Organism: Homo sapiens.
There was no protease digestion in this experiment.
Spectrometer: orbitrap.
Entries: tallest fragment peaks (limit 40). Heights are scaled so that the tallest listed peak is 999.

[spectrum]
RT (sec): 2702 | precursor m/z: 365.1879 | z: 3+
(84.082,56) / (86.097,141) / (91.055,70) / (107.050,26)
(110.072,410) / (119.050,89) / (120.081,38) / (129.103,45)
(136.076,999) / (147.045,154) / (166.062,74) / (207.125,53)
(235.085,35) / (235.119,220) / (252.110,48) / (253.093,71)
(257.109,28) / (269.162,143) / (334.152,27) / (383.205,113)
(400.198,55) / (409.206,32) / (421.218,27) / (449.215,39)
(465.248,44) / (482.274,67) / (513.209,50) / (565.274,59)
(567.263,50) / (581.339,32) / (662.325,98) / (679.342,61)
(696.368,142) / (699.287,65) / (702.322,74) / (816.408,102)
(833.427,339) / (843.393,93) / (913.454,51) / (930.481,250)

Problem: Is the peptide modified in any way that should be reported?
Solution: Modifications to report: none.

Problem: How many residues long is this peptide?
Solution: 9 amino acid residues.

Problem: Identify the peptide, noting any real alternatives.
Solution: YPHDVVNHL
Est. probability: 0.99

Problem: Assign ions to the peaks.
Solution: 86.097 = L/I immonium, 110.072 = H immonium, 136.076 = Y immonium, 207.125 = int PH-CO, 235.119 = int PH, 252.110 = int NH, 253.093 = int HD, 257.109 = b4++, 269.162 = y2, 383.205 = y3, 449.215 = int PHDV, 465.248 = y4-NH3, 482.274 = y4, 513.209 = b4, 581.339 = y5, 662.325 = int PHDVVN, 679.342 = y6-NH3, 696.368 = y6, 816.408 = y7-NH3, 833.427 = y7, 913.454 = y8-NH3, 930.481 = y8

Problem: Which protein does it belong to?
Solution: Sperm acrosome-associated protein 9 (SPACA9, Q96E40), residues 117 to 125.